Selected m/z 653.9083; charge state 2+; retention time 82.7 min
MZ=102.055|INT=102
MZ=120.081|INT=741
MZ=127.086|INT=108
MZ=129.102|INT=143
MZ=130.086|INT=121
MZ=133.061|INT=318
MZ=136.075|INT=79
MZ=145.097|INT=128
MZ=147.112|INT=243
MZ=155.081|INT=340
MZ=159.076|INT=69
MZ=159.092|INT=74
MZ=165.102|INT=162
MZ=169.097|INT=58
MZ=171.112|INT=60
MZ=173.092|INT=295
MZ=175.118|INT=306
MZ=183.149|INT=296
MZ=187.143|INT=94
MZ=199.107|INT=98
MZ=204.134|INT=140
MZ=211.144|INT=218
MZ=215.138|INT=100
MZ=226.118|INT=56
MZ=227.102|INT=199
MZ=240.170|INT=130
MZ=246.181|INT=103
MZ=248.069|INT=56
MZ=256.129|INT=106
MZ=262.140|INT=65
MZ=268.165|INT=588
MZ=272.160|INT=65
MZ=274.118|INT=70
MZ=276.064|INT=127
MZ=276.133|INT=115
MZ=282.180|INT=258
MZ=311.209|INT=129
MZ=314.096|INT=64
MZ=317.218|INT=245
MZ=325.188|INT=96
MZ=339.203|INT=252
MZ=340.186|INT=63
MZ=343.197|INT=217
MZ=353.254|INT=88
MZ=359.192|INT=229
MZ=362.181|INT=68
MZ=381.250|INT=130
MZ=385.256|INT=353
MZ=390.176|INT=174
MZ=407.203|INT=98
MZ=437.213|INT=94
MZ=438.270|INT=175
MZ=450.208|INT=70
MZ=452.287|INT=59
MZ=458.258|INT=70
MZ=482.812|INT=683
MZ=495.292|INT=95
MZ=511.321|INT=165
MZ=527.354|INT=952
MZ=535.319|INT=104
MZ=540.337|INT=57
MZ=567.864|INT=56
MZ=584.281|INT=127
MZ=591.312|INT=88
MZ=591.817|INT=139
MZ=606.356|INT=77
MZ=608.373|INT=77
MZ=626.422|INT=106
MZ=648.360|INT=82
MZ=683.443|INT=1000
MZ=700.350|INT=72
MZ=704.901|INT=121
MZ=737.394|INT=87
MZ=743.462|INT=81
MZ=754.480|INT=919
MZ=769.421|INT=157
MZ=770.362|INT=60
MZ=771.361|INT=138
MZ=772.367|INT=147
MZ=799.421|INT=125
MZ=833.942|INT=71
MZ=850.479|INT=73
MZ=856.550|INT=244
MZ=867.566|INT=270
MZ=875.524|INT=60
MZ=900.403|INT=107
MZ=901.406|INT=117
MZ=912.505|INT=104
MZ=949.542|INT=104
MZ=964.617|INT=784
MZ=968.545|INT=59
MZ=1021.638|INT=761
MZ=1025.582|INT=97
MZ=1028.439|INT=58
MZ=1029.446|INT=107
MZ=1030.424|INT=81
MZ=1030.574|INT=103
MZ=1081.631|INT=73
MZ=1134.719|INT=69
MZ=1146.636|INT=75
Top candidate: ATIGPLAGVPIAVK (prob. 0.99)
Modified residues: none
Monoisotopic mass: 1305.8020 Da
Taxon: Marchantia polymorpha
Residues the ladder does not order: A1-T2, P10-I11
Matched peaks: 129.102 is y1-H2O | 130.086 is y1-NH3 | 145.097 is a2 | 147.112 is y1 | 155.081 is b2-H2O | 171.112 is internal IG | 173.092 is b2 | 183.149 is internal PL-CO | 187.143 is internal TI-CO | 211.144 is internal PL | 215.138 is internal TI | 246.181 is y2 | 268.165 is b3-H2O | 272.160 is internal TIG | 282.180 is internal PLA | 317.218 is y3 | 325.188 is b4-H2O | 339.203 is internal GPLA | 343.197 is b4 | 381.250 is internal IGPL | 438.270 is internal PLAGV | 482.812 is y10++ | 511.321 is y11++ | 527.354 is y5 | 535.319 is b6-H2O | 567.864 is y12++ | 606.356 is b7-H2O | 626.422 is y6 | 683.443 is y7 | 754.480 is y8 | 867.566 is y9 | 964.617 is y10 | 1021.638 is y11 | 1134.719 is y12

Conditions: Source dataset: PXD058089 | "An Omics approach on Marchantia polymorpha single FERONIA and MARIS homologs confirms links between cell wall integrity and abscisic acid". Source species: Marchantia polymorpha. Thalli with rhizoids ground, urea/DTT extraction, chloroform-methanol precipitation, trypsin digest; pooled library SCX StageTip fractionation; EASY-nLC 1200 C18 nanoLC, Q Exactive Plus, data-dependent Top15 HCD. The sample: run type: fraction series; material: thallus with rhizoids; pooled conditions: Tak-1, Tak-2, Mpfer-1, Mpmri-1; extract: strong cation exchange fractionation; fraction: SCX fraction 7. The proteins had been digested by trypsin. Fragmentation was carried out by HCD, with Q Exactive Plus as the instrument.